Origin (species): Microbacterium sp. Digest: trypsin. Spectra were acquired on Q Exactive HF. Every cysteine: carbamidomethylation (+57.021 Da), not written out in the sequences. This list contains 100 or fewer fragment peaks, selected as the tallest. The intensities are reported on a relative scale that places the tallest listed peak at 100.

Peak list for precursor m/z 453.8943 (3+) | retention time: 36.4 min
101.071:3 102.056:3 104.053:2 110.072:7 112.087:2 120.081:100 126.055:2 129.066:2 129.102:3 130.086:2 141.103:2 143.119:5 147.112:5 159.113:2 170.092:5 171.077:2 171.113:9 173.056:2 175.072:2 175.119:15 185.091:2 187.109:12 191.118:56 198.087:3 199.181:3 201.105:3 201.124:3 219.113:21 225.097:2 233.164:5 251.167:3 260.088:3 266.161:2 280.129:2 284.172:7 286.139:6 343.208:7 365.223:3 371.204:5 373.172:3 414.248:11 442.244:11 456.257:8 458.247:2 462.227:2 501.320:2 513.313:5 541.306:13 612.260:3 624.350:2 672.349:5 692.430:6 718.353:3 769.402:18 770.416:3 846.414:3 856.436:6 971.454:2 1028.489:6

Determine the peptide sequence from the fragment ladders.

At charge 3+, a precursor m/z of 453.8943 gives a neutral mass of 1358.661 Da.

The y ladder begins at 19.018 (water plus a proton) and is read from the C-terminus:
y1 147.112: +128.094 = K
y2 284.172: +137.060 = H
y3 371.204: +87.032 = S
y4 442.244: +71.040 = A
y5 541.306: +99.062 = V
y6 672.349: +131.043 = M
y7 769.402: +97.053 = P
y8 856.436: +87.034 = S
y9 971.454: +115.018 = D
y10 1028.489: +57.035 = G
Subtract the last y ion from the whole peptide (MH+): 331.18 = a gap, left open

The steps fix <gap 331.18>GDSPMVASHK, where a mass stands for residues that they leave open.

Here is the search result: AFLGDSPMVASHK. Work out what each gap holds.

331.18 = AFL (calculated 331.190)
Whole peptide: calculated 1358.665 Da, measured 1358.661.

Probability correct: 99%
Ion assignments: {"y1": 147.112, "y2": 284.172, "y3": 371.204, "y4": 442.244, "y5": 541.306, "y6": 672.349, "y7": 769.402, "y8": 856.436, "y9": 971.454, "y10": 1028.489, "b2": 219.113, "y1-H2O": 129.102, "y1-NH3": 130.086, "y2-H2O": 266.161, "b2-H2O": 201.105, "a2": 191.118, "LG-CO internal": 143.119, "LG internal": 171.113, "GD internal": 173.056, "SP internal": 185.091, "SH internal": 225.097, "GDS internal": 260.088, "LGD internal": 286.139, "LGDS internal": 373.172, "immonium M": 104.053, "immonium H": 110.072, "immonium F": 120.081}
Probable second peptide in the scan: RGLEFDQVAPAR (3+), giving y1 175.119, y3 343.208, y4 414.248, b4 456.257, y5 513.313, b6 718.353, b7 846.414